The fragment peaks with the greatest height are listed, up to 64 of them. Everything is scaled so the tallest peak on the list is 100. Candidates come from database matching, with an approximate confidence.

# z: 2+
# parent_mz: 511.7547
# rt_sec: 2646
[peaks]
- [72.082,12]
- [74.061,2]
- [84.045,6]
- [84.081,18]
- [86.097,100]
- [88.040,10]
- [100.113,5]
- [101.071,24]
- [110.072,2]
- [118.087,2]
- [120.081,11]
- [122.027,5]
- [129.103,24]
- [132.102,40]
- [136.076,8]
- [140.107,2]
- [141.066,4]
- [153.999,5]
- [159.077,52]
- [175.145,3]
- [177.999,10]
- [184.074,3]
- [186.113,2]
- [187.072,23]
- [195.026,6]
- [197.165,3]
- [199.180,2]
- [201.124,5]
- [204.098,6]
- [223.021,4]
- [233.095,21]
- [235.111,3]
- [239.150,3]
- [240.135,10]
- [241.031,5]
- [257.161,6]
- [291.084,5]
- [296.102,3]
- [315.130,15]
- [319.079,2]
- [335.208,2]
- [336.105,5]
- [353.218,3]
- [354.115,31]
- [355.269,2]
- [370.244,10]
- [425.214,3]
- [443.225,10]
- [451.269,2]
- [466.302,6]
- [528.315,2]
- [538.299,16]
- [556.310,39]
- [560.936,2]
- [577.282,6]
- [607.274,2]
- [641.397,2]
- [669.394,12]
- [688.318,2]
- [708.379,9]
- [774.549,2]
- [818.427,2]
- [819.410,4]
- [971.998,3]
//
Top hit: SINQLITMC
Reliability: confident, 98%
PTMs: none; Formula: C42H75N11O14S2; Monoisotopic mass: 1021.4936 Da; Error: +1.2 ppm; Matched intensity: 40%; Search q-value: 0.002; Species: Homo sapiens; Neutral mass: 1021.495 Da
Marked peaks: 74.061 -> Imm-T, 84.045 -> Imm-Q-NH3, 86.097 -> Imm-L/I, 101.071 -> Imm-Q, 122.027 -> y1+, 201.124 -> b2+, 336.105 -> y3-H2O+, 354.115 -> y3+, 425.214 -> b4-H2O+, 443.225 -> b4+, 528.315 -> a5+, 538.299 -> b5-H2O+, 556.310 -> b5+, 641.397 -> a6+, 669.394 -> b6+

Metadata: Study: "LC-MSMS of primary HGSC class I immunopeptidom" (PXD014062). Source species: Homo sapiens. Sample details: material: ovarian tumor tissue; clinical group: high-grade serous ovarian carcinoma; extract: MHC class I immunoprecipitated peptides (W6/32). The spectra come from peptides that were not subjected to protease digestion. Run on Q Exactive HF.